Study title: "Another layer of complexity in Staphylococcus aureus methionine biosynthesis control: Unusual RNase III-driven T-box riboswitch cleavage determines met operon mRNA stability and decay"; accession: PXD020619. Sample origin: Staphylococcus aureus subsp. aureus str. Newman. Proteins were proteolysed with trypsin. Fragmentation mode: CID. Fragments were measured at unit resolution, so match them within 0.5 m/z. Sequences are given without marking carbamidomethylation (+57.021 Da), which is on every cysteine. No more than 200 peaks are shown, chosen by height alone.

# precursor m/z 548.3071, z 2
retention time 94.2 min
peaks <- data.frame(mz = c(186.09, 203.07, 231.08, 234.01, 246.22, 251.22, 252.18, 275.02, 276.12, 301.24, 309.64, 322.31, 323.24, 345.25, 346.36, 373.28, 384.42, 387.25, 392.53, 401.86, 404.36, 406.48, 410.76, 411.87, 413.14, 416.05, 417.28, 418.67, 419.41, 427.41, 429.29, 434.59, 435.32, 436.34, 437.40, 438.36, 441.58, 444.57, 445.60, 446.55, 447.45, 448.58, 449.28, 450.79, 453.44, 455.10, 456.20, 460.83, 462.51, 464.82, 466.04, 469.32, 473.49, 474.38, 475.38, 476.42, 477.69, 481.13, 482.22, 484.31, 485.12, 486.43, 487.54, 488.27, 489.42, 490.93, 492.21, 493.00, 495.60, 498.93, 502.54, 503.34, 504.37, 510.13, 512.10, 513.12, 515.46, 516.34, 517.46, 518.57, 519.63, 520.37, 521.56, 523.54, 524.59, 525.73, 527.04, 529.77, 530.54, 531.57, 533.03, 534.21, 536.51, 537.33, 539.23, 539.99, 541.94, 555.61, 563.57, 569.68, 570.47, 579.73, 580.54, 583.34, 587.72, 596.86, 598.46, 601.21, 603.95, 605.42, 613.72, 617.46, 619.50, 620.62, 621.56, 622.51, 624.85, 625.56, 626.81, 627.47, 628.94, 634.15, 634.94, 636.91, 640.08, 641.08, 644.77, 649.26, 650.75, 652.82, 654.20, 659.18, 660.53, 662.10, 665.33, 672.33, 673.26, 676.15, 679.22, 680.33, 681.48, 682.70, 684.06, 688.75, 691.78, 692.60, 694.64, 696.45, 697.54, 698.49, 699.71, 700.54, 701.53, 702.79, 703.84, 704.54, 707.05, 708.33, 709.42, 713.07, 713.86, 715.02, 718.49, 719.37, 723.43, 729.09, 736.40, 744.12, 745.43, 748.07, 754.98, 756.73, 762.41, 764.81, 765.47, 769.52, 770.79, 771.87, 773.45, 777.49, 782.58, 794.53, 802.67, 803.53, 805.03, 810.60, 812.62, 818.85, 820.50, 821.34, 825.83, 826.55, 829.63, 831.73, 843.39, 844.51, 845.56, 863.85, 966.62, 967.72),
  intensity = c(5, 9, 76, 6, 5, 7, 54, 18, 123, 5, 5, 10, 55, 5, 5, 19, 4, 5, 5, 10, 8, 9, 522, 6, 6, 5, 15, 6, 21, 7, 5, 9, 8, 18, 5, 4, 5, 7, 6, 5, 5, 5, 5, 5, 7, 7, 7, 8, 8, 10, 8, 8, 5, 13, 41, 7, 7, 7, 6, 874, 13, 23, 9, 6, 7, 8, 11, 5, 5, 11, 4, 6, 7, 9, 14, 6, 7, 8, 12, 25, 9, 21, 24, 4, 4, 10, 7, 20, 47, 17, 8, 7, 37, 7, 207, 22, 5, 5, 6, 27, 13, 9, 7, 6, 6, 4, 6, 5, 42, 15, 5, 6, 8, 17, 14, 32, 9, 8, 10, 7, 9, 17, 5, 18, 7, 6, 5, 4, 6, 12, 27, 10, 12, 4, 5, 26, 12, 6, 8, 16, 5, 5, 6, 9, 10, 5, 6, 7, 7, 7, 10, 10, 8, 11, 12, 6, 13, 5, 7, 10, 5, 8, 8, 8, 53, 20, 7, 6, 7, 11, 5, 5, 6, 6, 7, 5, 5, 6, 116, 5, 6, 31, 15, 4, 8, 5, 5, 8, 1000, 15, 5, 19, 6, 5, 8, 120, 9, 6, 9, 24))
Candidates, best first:
#1 GAFPTWLAPK(+8) - very high
Mods: a heavy SILAC label on K10 | Molecular formula: C48[13C]6H78N10[15N]2O12 | Bond coverage: 6 of 9 | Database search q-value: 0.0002 | Precursor neutral mass: 1094.600 Da
Peak identities: 252.18 (y2), 276.12 (b3), 323.24 (y3), 410.76 (y7^2), 419.41 (y4-NH3), 475.38 (y8-H2O^2), 484.31 (y8^2), 539.23 (prec-H2O^2), 622.51 (y5), 723.43 (y6), 773.45 (b7), 820.50 (y7), 821.34 (y7 iso1), 844.51 (b8), 845.56 (b8 iso1)